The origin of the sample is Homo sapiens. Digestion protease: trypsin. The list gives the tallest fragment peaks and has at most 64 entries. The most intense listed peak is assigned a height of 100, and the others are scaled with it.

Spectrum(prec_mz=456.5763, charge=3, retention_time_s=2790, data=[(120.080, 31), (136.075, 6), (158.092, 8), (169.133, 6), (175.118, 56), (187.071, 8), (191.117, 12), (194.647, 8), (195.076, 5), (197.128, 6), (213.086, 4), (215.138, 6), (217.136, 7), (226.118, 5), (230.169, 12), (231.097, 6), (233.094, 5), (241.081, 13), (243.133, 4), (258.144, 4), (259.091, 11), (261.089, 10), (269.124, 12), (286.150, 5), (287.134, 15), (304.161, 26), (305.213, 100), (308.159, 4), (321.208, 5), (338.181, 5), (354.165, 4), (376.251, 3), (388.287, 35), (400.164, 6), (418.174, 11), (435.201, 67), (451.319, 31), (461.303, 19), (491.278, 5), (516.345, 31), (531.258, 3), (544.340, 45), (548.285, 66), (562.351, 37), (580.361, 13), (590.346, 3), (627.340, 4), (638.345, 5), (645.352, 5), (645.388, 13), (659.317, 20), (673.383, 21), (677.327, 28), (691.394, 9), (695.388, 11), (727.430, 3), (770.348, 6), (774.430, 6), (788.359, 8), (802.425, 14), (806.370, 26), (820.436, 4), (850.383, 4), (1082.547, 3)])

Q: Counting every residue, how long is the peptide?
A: 8 residues in total.

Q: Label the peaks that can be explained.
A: 158.09: y1-NH3, 175.12: y1, 215.14: int(EL-CO), 231.10: int(EE-CO), 233.09: int(ME-CO), 241.08: int(EE-H2O), 243.13: int(EL), 259.09: int(EE), 261.09: int(ME), 286.15: y2-H2O, 287.13: y2-NH3, 304.16: y2, 305.21: whole tag, 418.17: y3-NH3, 435.20: y3, 531.26: y4-NH3, 544.34: b2-H2O, 548.29: y4, 562.35: b2, 659.32: y5-H2O, 673.38: b3-H2O, 677.33: y5, 691.39: b3, 788.36: y6-H2O, 802.43: b4-H2O, 806.37: y6, 820.44: b4

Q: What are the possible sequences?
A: EK[+304.2071]EELMER
Probability correct: 0.99